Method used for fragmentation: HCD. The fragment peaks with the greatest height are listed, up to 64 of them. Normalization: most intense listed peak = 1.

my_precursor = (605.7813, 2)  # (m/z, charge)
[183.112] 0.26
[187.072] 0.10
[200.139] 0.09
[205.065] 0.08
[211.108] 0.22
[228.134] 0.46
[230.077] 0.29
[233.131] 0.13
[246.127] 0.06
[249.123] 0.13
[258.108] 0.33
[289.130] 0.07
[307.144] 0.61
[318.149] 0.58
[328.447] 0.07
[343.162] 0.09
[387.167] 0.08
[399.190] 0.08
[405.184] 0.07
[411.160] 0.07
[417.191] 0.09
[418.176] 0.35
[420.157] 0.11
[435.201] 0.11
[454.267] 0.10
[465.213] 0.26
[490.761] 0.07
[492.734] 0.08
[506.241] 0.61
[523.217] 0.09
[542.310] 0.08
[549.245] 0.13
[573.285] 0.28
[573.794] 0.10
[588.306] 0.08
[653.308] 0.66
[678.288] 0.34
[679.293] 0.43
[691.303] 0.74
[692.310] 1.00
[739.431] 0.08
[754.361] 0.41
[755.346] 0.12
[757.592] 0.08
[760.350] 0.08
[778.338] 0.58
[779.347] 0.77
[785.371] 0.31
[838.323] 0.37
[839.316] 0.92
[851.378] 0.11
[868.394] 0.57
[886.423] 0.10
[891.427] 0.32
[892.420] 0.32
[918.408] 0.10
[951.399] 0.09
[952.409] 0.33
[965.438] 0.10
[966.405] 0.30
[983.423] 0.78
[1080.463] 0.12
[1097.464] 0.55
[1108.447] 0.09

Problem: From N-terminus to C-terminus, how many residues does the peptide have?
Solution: Its length is 10 residues.

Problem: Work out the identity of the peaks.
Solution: y2 307.144, y3 435.201, y4 506.241, y5 653.308, y6 754.361, y7 868.394, y8 983.423, y9 1097.464, y9 2+ 549.245, b2 228.134, b3 343.162, y2-H2O 289.130, y3-H2O 417.191, y3-NH3 418.176, y7-NH3 851.378, y8-NH3 966.405, b2-NH3 211.108, a2 200.139

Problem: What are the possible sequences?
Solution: LNDNTFAQC[+57.0215]K
Posterior probability: 99%

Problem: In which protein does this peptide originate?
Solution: D-3-phosphoglycerate dehydrogenase (PHGDH, O43175), residues 217 to 226.